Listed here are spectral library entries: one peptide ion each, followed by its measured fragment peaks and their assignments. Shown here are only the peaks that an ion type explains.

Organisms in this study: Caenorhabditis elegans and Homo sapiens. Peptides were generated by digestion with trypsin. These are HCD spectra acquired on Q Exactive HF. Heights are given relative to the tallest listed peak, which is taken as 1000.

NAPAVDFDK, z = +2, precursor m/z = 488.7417
70.066  782 <immonium P>
72.081  612 <immonium V>
84.081  552 <immonium K-NH3>
87.056  357 <a1>
88.040  307 <immonium D>
120.081  236 <immonium F>
129.102  631 <y1-H2O>
130.086  445 <y1-NH3>
147.113  795 <y1>
158.093  1000 <a2>
186.088  317 <b2>
240.135  113 <internal APA>
262.138  213 <y2>
268.166  107 <internal PAV>
383.192  200 <internal PAVD>
396.199  526 <y7++>
409.208  252 <y3>
524.236  174 <y4>
623.306  220 <y5>
694.342  315 <y6>
791.399  263 <y7>
P(correct): 99%

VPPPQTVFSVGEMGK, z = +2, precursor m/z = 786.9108
120.081  883 <immonium F>
129.102  564 <y1-H2O>
130.087  316 <y1-NH3>
147.113  566 <y1>
169.134  665 <a2>
197.128  612 <b2>
204.135  281 <y2>
335.174  196 <y3>
640.323  288 <y12++>
688.849  1000 <y13++>
737.378  629 <y14++>
854.413  179 <y8>
1054.518  180 <y10>
1279.634  283 <y12>
1376.689  600 <y13>
P(correct): 99%